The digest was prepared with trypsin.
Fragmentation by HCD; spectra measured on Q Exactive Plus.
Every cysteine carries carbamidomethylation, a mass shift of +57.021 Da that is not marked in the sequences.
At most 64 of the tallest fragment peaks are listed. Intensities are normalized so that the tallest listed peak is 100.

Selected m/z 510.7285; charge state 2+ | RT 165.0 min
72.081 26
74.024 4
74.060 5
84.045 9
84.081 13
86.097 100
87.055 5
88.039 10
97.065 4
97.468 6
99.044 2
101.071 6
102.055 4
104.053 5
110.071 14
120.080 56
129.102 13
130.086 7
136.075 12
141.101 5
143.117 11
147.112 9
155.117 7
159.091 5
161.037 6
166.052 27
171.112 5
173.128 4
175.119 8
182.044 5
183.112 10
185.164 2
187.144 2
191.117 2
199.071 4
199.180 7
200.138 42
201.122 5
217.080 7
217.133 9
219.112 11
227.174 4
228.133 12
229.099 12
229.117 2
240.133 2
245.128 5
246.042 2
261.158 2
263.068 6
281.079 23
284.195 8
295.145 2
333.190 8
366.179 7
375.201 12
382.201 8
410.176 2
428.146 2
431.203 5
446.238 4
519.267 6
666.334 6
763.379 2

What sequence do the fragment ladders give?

The neutral mass of the precursor (m/z 510.7285, 2+) is 1019.442 Da.

Reading from the C-terminal end, the y series starts at water plus a proton (19.018):
y1 166.052: +147.034 = M(+15.99)
y2 281.079: +115.027 = D
y3 428.146: +147.067 = F
Subtract the last y ion from the whole peptide (MH+): 592.30 = a stretch that the mass alone does not identify

The b series goes from the N-terminus, and its starting value is a proton (1.007):
b2 228.133: +227.126 = possibly A + R, or L/I + N, or Q + V
b3 375.201: +147.068 = F
b4 446.238: +71.037 = A

Given the precursor mass, the b ion at 446.238 and the y ion at 428.146 break bonds that are 147.07 apart: F

Result: [227.126 Da]FAFFDM[+15.9949], incomplete where a mass is shown.

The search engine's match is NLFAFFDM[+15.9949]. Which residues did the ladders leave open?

227.126: NL, 227.127 by calculation
Peptide mass: 1019.442 Da (calculated).

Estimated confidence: very strong, 99%
Labelled peaks: [(86.097, "imm. L/I"), (120.080, "imm. F"), (200.138, "a2"), (166.052, "y1"), (281.079, "y2"), (228.133, "b2"), (375.201, "b3"), (219.112, "FA internal"), (88.039, "imm. D"), (217.080, "y2-CH4SO"), (366.179, "FAF internal"), (263.068, "y2-H2O"), (87.055, "a1"), (104.053, "imm. M"), (102.055, "y1-CH4SO"), (446.238, "b4"), (295.145, "FF internal"), (428.146, "y3"), (191.117, "FA-CO internal"), (261.158, "LF internal")]